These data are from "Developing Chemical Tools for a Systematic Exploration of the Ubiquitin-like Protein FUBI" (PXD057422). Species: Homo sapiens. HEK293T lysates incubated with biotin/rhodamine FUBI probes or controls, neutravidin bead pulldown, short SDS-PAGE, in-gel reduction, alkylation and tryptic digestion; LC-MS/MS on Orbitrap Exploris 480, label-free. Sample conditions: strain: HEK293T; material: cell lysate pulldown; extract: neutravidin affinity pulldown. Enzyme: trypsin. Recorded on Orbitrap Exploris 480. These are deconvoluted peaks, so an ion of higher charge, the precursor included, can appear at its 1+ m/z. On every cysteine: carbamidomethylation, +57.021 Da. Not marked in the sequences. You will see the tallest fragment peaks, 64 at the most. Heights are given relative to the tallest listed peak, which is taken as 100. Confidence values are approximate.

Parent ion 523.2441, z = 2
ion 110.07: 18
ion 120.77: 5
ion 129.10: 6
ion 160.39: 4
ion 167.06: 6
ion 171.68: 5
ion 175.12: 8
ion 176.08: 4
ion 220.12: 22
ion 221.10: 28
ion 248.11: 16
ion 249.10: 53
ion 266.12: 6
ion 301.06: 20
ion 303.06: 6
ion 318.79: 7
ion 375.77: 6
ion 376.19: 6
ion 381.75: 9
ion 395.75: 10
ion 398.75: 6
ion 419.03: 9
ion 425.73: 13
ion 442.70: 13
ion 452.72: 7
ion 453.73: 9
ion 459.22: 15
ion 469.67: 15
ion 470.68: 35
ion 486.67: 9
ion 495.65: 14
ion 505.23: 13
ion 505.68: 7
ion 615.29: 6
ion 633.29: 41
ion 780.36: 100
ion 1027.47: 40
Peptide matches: {"QHFQENSR": "almost certain"}
Modified residues: none
Chemical formula: C43H64N16O15
Error: -0.1 ppm
Share of listed intensity explained: 47%
Bond coverage: 6 of 7
Organism: Homo sapiens
Observed mass: 1044.474 Da
Peak annotations:
mz,ion
780.36,y6+
249.10,b2-NH3+
633.29,y5+
110.07,immonium H
248.11,b2-H2O+
459.22,y7++
505.23,y4+
175.12,y1+
266.12,b2+
376.19,y3+
615.29,y5-H2O+